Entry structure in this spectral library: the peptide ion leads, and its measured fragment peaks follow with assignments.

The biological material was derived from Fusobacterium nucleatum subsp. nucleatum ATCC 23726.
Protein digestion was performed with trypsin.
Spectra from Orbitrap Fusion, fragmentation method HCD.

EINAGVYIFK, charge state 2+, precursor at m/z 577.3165
110.071/6  120.081/20(imm F)
129.066/15(int(AG))  129.102/30(y1-H2O)
130.086/16(y1-NH3)  136.076/69(imm Y)
141.066/12  147.113/35(y1)
155.118/6  158.093/10(int(NA-CO))
159.077/14  159.092/11
170.118/8  173.455/6
183.113/7  186.088/14(int(NA))
187.072/11  191.082/6
197.129/61  199.181/6
200.140/23(int(IN-CO))  201.124/9
215.139/100(a2)  225.124/19(b2-H2O)
228.135/15(int(IN))  229.119/6
233.165/6  235.108/9
243.109/14(int(NAG))  243.135/11(b2)
249.160/11  260.198/5
263.140/6(int(VY))  274.104/8
276.171/6(y2-H2O)  277.155/13(y2-NH3)
294.146/5  294.182/55(y2)
320.161/25(int(GVY))  322.156/7
325.152/7  339.167/40(b3-H2O)
342.178/18(int(NAGV))  357.178/15(b3)
363.204/5  374.241/7
391.199/9(int(AGVY))  407.266/20(y3)
410.205/10(b4-H2O)  422.205/8
433.245/9(int(GVYI))  450.199/8
463.275/5  467.227/10(b5-H2O)
488.215/9  503.284/7
505.242/9  570.330/27(y4)
616.368/14  726.420/26(y6)
797.458/13(y7)  802.451/8
894.474/6(y8-NH3)  911.500/17(y8)
Confidence: 0.99

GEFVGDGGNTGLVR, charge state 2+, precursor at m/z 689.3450
120.081/65(imm F)  129.102/22
130.086/7  136.076/16
147.113/11  159.077/9(a2)
159.092/7  171.113/5(int(GL))
173.451/8  175.119/48(y1)
187.072/27(b2)  199.072/6
199.181/5  201.124/10
215.139/7  217.082/7
219.150/24(int(FV-CO))  228.135/11
229.094/6(int(GGN))  243.135/8
245.078/5  245.187/5
247.145/5(int(FV))  258.145/5
260.198/9  261.091/8
261.973/7  262.086/10
273.120/7(int(GNT))  286.141/13
289.119/6  290.081/10
297.157/5  300.156/5
317.165/9  318.113/17
319.198/5  333.010/5
334.141/30(b3)  365.146/14
371.230/7(int(TGLV))  374.175/6
383.175/6  403.231/24
428.197/13  431.197/6
444.294/6(y4)  446.208/23
478.231/6  531.297/32
541.282/9  545.342/6(y5)
559.292/37  577.303/8
623.303/5  660.349/7
672.376/5  716.407/7(y7)
773.429/50(y8)  888.456/18(y9)
928.458/5(y10-NH3)  945.477/100(y10)
1044.546/20(y11)  1122.543/6
Confidence: 0.99